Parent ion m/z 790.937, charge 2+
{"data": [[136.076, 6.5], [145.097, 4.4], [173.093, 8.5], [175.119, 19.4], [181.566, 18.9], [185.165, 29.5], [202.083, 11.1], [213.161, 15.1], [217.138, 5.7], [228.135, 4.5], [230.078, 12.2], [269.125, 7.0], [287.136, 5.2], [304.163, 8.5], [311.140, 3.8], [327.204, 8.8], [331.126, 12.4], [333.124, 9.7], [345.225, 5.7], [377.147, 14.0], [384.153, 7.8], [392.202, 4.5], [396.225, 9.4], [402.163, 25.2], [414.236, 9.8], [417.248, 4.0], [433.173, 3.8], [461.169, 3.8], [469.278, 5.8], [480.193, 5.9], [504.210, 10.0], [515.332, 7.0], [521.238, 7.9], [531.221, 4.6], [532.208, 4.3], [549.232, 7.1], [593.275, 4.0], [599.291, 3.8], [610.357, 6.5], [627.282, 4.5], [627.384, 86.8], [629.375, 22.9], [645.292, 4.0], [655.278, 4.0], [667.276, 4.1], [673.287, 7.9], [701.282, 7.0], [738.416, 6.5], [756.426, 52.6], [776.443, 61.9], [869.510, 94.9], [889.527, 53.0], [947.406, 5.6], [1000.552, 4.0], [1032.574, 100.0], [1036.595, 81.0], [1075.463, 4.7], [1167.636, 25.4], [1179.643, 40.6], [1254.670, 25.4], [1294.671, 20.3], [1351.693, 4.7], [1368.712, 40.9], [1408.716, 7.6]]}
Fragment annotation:
y_1 +R: 175.119
y_2 +K[+42.0106]: 345.225
y_3 +K[+42.0106]: 515.332
y_4 +N: 629.375
y_5 +F: 776.443
y_6 +I: 889.527
y_7 +F: 1036.595
y_8 +M: 1167.636
y_9 +S: 1254.670
y_10 +N: 1368.712
b_2 +VI: 213.161
b_3 +N: 327.204
b_4 +S: 414.236
y_10-NH3: 1351.693
b_4-H2O: 396.225
a_2: 185.165
int(NSM): 333.124
int(MFI): 392.202
int(NSMF): 480.193
Top candidate: VINSMFIFNK[+42.0106]K[+42.0106]R [0.90]
Share of listed intensity explained: 39%
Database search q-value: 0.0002
Precursor neutral mass: 1579.859 Da

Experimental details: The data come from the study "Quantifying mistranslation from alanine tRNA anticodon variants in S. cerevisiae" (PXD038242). Organism of origin: Saccharomyces cerevisiae. Sample conditions: material: cells; medium: medium lacking leucine and uracil. The protease here was trypsin. Recorded with HCD fragmentation (instrument: Orbitrap Eclipse).